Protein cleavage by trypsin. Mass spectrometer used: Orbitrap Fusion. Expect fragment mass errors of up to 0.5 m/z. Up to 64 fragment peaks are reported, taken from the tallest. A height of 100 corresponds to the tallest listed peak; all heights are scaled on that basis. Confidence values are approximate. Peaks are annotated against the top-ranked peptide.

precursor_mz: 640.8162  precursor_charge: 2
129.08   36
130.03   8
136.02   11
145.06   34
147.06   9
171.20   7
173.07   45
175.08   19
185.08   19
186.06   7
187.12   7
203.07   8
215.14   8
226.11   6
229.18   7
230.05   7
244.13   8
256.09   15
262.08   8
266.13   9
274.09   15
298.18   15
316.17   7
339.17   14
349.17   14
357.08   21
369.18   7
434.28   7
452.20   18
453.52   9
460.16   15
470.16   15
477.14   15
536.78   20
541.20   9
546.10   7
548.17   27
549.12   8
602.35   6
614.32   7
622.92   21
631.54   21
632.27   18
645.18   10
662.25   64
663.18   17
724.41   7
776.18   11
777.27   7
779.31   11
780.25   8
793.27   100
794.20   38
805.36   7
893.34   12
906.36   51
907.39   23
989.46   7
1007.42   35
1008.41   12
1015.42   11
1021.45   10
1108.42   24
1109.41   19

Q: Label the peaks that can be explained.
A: y1 = 175.08, y2 = 262.08, y3 = 349.17, y4 = 477.14, y5 = 548.17, y6 = 662.25, y7 = 793.27, y8 = 906.36, y9 = 1007.42, y10 = 1108.42, b2 = 173.07, b3 = 274.09, y2-H2O = 244.13, y9-H2O = 989.46, b3-H2O = 256.09, b4-H2O = 357.08, b5-H2O = 470.16, a2 = 145.06, y4-NH3 or a5 = 460.16, y5 13C = 549.12, y6 13C = 663.18, y7 13C = 794.20, y8 13C = 907.39, y9 13C = 1008.41, y10 13C = 1109.41

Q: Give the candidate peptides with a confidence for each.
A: {"TATTLMNAQSSR": 0.99}

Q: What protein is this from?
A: Kinesin-like protein Klp61F (Klp61F, P46863, Drosophila melanogaster), residues 219 to 230.